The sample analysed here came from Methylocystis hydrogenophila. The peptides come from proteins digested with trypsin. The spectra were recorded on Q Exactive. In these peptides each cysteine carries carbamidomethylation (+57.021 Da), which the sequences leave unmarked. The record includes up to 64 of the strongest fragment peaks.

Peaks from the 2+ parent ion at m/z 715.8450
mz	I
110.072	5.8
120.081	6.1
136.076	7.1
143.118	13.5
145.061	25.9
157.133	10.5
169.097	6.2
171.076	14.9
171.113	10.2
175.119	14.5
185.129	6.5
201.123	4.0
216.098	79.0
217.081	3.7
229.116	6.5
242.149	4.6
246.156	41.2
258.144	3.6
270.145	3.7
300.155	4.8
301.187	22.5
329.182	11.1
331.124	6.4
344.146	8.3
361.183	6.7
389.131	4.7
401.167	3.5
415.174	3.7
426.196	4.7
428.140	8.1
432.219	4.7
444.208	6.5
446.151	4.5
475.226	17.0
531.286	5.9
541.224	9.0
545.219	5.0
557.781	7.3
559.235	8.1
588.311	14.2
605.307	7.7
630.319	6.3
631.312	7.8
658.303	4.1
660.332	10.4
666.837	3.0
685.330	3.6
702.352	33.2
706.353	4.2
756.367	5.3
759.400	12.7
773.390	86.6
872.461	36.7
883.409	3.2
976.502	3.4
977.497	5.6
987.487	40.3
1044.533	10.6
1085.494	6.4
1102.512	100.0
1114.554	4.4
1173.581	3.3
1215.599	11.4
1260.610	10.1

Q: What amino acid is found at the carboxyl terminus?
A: Arginine [R].

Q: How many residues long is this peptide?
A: It has 14 residues.

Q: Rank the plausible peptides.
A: {"SGAIDDVANLNDAR": "99%"}

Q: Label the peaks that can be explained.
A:
143.118	int VA-CO
145.061	b2
157.133	int AI-CO
171.113	int VA
175.119	y1
185.129	int AI
201.123	int ID-CO
216.098	b3
229.116	int ID
242.149	int GAI
246.156	y2
300.155	int AID
301.187	a4
329.182	b4
344.146	int IDD
361.183	y3
401.167	int DDVA
426.196	b5-H2O
444.208	b5
475.226	y4
541.224	b6-H2O
559.235	b6
588.311	y5
658.303	b7
685.330	y6-NH3
702.352	y6
756.367	y7-NH3
773.390	y7
872.461	y8
987.487	y9
1085.494	y10-NH3
1102.512	y10
1215.599	y11

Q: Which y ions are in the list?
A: y1, y2, y3, y4, y5, y6, y7, y8, y9, y10 and y11.

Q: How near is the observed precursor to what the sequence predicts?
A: The error is -3.0 ppm, given a calculated m/z of 715.8471.

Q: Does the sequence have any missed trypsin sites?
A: No.